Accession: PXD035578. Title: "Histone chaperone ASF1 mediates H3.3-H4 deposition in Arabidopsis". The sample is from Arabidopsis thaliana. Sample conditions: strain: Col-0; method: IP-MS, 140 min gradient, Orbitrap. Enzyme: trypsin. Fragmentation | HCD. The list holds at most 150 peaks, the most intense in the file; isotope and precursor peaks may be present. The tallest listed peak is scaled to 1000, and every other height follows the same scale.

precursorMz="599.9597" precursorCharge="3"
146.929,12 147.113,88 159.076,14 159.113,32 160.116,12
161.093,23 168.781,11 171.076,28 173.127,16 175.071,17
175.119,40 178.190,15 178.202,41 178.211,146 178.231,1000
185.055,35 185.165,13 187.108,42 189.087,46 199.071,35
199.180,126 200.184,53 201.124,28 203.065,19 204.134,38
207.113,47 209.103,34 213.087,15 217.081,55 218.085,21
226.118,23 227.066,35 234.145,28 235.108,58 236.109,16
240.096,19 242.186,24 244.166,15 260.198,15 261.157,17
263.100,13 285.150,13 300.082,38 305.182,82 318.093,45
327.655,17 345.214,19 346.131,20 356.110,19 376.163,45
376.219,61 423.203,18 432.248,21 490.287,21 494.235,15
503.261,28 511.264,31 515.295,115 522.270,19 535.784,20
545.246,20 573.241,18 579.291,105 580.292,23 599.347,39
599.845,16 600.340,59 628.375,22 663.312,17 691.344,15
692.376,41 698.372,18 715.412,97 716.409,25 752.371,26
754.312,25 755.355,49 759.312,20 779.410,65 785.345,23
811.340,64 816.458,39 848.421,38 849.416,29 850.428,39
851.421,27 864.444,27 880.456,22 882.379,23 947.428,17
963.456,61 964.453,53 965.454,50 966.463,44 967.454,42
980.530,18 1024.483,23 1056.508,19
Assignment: KNPNGPM[Oxidation]YTSLGVM[Oxidation]TR
Confidence in the match: probable
Molecular formula: C75H124N22O25S2; Theoretical neutral mass: 1796.8549 Da; Precursor error: +1.3 ppm; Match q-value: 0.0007; Precursor neutral mass: 1796.857 Da; Order not fixed by the main ion series: K1-G5, P6-M7, M14-T15
Peaks accounted for: 175.119 -> y1; 423.203 -> y3; 522.270 -> y4; 579.291 -> y5; 692.376 -> y6; 779.410 -> y7; 880.456 -> y8; 511.264 -> b5; 755.355 -> b7; 515.295 -> y5-CH4SO; 628.375 -> y6-CH4SO; 715.412 -> y7-CH4SO; 816.458 -> y8-CH4SO; 226.118 -> b2-NH3; 494.235 -> b5-NH3; 580.292 -> y5 isotope; 716.409 -> y7-CH4SO isotope